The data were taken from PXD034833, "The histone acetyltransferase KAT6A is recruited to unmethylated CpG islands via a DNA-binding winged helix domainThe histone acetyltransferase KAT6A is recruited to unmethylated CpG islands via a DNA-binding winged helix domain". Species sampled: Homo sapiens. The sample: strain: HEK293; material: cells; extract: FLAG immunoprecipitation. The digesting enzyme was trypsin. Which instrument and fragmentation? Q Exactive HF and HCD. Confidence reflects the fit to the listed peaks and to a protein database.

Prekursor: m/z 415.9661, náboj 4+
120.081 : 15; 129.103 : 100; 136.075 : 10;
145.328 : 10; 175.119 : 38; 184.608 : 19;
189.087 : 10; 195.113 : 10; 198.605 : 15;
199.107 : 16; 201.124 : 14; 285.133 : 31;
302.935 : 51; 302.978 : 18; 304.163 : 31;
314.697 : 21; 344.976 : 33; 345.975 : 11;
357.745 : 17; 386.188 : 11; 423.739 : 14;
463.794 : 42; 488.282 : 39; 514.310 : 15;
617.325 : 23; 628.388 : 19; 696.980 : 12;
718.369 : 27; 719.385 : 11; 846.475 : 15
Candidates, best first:
1. KFHGDMVKTEALER 90%
Precursor error: -3.0 ppm
Share of listed intensity explained: 31%
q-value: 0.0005
Measured neutral mass: 1659.835 Da
Order not fixed by the main ion series: K1-V7, A11-L12
Marked peaks:
y(1)+: 175.119
y(2)+: 304.163
y(4)+: 488.282
y(5)+: 617.325
y(6)+: 718.369
y(7)+: 846.475
y(7)++: 423.739
b(3)-NH3++: 198.605
imm. F: 120.081